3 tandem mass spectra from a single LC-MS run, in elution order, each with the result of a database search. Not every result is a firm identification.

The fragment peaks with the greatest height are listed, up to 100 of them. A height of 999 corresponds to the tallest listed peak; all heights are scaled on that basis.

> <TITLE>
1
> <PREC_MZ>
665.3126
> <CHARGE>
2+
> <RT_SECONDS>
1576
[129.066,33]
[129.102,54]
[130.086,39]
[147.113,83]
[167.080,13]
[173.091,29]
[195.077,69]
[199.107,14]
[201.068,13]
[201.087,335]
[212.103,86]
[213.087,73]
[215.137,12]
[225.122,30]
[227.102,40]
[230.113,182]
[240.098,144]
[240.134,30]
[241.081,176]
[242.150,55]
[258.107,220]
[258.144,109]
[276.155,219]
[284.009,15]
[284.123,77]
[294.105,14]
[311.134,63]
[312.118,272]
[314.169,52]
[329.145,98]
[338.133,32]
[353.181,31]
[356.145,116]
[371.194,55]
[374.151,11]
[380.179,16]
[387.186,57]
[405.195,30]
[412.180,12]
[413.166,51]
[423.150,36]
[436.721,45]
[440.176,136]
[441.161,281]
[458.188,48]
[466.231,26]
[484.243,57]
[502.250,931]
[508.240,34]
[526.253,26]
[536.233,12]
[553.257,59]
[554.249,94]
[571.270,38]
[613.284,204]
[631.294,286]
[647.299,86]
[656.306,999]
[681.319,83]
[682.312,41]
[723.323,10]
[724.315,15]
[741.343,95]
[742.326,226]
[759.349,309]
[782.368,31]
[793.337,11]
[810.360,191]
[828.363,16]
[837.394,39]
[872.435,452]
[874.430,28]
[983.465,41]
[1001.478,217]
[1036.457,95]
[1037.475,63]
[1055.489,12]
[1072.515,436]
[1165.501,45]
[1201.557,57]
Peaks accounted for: 147.113 (y1 +K), 276.155 (y2 +E), 405.195 (y3 +E), 502.250 (y4 +P), 631.294 (y5 +E), 759.349 (y6 +Q), 380.179 (y6^2), 872.435 (y7 +L), 436.721 (y7^2), 1001.478 (y8 +E), 1072.515 (y9 +A), 1201.557 (y10 +E), 258.107 (b2 +QE), 329.145 (b3 +A), 458.188 (b4 +E), 571.270 (b5 +L), 129.102 (y1-18), 130.086 (y1-17), 258.144 (y2-18), 387.186 (y3-18), 484.243 (y4-18), 613.284 (y5-18), 741.343 (y6-18), 742.326 (y6-17), 983.465 (y8-18), 1055.489 (y9-17), 240.098 (b2-18), 241.081 (b2-17), 311.134 (b3-18), 312.118 (b3-17), 440.176 (b4-18), 441.161 (b4-17), 553.257 (b5-18), 554.249 (b5-17), 681.319 (b6-18), 810.360 (b7-18), 1036.457 (b9-18), 1165.501 (b10-18), 230.113 (a2), 656.306 (precursor-18^2), 173.091 (internal-EA-28), 199.107 (internal-EP-28), 201.087 (internal-EA), 227.102 (internal-EP), 242.150 (internal-LQ), 314.169 (internal-AEL), 338.133 (internal-EPE-18), 353.181 (internal-ELQ-18), 356.145 (internal-EPE), 371.194 (internal-ELQ)
Assignment: QEAELQEPEEK
Est. probability: 99%
Could also be: none found
Chemical formula: C55H88N14O24; Calculated mass: 1328.6096 Da; Protein's organism: Homo sapiens; Order taken from the database: none

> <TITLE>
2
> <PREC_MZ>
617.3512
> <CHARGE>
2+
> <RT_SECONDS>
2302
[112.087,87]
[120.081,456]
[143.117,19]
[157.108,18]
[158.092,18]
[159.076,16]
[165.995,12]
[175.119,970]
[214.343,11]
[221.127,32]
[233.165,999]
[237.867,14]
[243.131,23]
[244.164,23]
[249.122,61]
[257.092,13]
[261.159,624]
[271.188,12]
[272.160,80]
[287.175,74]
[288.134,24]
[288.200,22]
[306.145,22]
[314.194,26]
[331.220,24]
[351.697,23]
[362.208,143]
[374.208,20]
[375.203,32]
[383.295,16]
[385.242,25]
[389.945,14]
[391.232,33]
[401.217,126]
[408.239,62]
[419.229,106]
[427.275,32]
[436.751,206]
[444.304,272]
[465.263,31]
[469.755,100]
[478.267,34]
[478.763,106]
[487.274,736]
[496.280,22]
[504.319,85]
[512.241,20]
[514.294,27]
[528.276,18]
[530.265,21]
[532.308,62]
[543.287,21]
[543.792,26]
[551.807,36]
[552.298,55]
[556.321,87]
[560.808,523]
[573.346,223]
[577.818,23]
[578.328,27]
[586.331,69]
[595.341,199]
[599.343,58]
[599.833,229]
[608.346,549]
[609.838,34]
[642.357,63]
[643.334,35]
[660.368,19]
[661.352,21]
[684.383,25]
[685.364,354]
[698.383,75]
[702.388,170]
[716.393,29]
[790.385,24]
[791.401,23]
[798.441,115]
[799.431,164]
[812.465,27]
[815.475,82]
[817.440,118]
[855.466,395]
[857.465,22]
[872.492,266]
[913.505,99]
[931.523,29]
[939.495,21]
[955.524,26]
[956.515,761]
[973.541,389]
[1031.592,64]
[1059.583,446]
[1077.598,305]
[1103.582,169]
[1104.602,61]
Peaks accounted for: 175.119 (y1 +R), 331.220 (y2 +R), 444.304 (y3 +L), 573.346 (y4 +E), 702.388 (y5 +E), 351.697 (y5^2), 815.475 (y6 +I), 408.239 (y6^2), 872.492 (y7 +G), 436.751 (y7^2), 973.541 (y8 +T), 487.274 (y8^2), 560.808 (y9^2 +F), 261.159 (b2 +LF), 362.208 (b3 +T), 419.229 (b4 +G), 532.308 (b5 +I), 661.352 (b6 +E), 1059.583 (b9 +ELR), 157.108 (y1-18), 158.092 (y1-17), 314.194 (y2-17), 427.275 (y3-17), 556.321 (y4-17), 684.383 (y5-18), 685.364 (y5-17), 798.441 (y6-17), 855.466 (y7-17), 955.524 (y8-18), 956.515 (y8-17), 478.267 (y8-18^2), 478.763 (y8-17^2), 1103.582 (y9-17), 551.807 (y9-18^2), 552.298 (y9-17^2), 401.217 (b4-18), 233.165 (a2), 391.232 (a4), 504.319 (a5), 1031.592 (a9), 608.346 (precursor-18^2), 159.076 (internal-TG), 221.127 (internal-FT-28), 243.131 (internal-IE), 249.122 (internal-FT), 272.160 (internal-TGI), 288.134 (internal-FTG-18), 306.145 (internal-FTG), 528.276 (internal-EELR), 112.087 (Imm-R-17), 120.081 (Imm-F)
Assignment: LFTGIEELRR
Est. probability: 99%
Could also be: none found
Chemical formula: C55H92N16O16; Calculated mass: 1232.6877 Da; Protein's organism: Homo sapiens; Order taken from the database: none

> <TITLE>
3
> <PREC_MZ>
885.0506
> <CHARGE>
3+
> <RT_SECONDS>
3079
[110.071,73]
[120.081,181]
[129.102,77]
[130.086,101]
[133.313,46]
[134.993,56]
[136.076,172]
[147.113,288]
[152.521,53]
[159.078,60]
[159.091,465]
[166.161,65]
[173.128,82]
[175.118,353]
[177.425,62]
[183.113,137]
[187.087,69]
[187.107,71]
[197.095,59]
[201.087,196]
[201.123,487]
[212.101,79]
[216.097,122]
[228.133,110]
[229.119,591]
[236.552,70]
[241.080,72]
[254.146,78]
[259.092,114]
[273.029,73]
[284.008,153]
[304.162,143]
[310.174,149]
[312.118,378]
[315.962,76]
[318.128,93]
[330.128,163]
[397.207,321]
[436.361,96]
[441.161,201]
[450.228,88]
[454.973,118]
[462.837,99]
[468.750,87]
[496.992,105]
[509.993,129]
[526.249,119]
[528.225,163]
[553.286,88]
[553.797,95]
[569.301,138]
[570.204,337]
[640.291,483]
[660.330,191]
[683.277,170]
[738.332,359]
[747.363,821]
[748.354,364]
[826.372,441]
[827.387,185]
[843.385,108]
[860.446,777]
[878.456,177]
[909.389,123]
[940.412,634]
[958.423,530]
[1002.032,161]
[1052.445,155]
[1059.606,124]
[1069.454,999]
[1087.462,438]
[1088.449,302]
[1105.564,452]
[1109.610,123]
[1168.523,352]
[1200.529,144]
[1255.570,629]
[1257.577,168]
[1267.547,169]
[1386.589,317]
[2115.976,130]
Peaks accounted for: 147.113 (y1 +K), 310.174 (y2 +Y), 397.207 (y3 +S), 526.249 (y4 +E), 640.291 (y5 +N), 826.372 (y6 +W), 940.412 (y7 +N), 1069.454 (y8 +E), 1168.523 (y9 +V), 1386.589 (y11 +MS), 229.119 (b2 +EV), 129.102 (y1-18), 130.086 (y1-17), 528.225 (b4-18), 201.123 (a2), 136.076 (Imm-Y), 159.091 (Imm-W)
Assignment: EVMWENYTNVMSVENWNESYK isolated at M+1
Est. probability: 75%
Could also be: EVMWENYTN(+0.98)VMSVENWNESYK [5%]; EVMWEN(+0.98)YTNVMSVENWNESYK [5%]
Protein's organism: Homo sapiens

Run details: Organism of origin: Homo sapiens. Proteins were proteolysed with trypsin. MS/MS fragmentation: HCD.